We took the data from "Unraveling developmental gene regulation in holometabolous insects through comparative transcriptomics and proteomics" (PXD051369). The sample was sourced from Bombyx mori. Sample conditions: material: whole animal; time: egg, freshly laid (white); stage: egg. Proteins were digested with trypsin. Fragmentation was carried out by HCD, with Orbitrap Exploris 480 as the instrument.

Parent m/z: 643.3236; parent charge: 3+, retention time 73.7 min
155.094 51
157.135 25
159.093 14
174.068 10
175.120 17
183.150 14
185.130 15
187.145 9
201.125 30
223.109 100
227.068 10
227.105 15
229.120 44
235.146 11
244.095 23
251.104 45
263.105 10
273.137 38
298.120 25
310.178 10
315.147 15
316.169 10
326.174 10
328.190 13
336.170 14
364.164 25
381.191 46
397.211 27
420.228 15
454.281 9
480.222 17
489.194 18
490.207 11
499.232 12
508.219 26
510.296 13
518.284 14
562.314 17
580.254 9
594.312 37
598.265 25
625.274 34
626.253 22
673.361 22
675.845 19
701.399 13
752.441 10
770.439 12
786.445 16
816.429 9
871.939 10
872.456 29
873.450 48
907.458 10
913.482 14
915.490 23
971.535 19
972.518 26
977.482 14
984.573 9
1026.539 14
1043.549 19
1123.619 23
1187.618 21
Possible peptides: {"SYVEVYPIDESKPVM(ox)R": "90%"}
Mods: oxidation on M15; Elemental formula: C86H134N20O28S; Calculated mass: 1926.9397 Da; Mass error: +4.8 ppm; Bonds covered: 6 of 15; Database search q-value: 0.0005; From protein: Uncharacterized protein (A0A8R2GBH3); Location: 94-109; Observed mass: 1926.949 Da
Peak assignments: a(2) = 223.11, b(2) = 251.10, y(10)++ = 594.31, y(10)-CH4SO = 1123.62, y(10) = 1187.62, y(11)++ = 675.85, y(10)-CH4SO++ = 562.31, y(1) = 175.12, y(8)-CH4SO = 913.48, y(8) = 977.48, y(4) = 518.28, y(4)-CH4SO = 454.28
Likely interfering peptide: DQQEIYISYK, 2+, precursor 643.82. Ions: b(2) = 244.10, y(2) = 310.18, y(3) = 397.21, y(4) = 510.30, y(5) = 673.36, y(6) = 786.45, y(7) = 915.49, y(8) = 1043.55